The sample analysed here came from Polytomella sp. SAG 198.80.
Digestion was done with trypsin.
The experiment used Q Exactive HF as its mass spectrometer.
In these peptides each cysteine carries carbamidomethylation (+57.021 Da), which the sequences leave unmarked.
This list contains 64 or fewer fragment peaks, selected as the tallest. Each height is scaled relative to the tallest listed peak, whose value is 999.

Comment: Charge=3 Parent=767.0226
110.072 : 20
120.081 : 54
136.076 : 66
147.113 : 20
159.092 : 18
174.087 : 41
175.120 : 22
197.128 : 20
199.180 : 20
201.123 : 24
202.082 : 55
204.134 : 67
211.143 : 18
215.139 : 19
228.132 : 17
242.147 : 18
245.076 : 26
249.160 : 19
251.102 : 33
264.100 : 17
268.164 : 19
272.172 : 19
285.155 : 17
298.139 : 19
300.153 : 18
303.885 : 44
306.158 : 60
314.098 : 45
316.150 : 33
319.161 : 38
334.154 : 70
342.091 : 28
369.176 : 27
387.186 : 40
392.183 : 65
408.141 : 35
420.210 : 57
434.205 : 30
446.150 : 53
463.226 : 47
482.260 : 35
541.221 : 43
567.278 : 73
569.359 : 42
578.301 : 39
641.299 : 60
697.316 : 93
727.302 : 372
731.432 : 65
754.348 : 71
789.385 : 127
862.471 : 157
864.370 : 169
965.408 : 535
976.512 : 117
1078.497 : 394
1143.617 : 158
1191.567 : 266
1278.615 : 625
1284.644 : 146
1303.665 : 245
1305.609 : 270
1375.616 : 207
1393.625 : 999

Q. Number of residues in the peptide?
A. It has 20 residues.

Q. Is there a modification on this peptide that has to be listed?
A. No, none to report.

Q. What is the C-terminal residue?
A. Lysine, i.e. K.

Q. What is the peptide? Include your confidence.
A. NSEDYLAIDSLLTHCFTDGK 0.99

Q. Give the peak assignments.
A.
110.072 → immonium H
120.081 → immonium F
136.076 → immonium Y
147.113 → y1
174.087 → a2
197.128 → internal LT-H2O
201.123 → internal SL
202.082 → b2
204.134 → y2
215.139 → internal LT
245.076 → internal ED
298.139 → internal IDS-H2O
300.153 → internal AID
314.098 → b3-NH3
316.150 → internal IDS
319.161 → y3
387.186 → internal AIDS
392.183 → internal DYL
408.141 → internal EDY
420.210 → y4
446.150 → b4
567.278 → y5
697.316 → y12^2
727.302 → y6
789.385 → y14^2
864.370 → y7
965.408 → y8
1078.497 → y9
1191.567 → y10
1278.615 → y11
1375.616 → y12-H2O
1393.625 → y12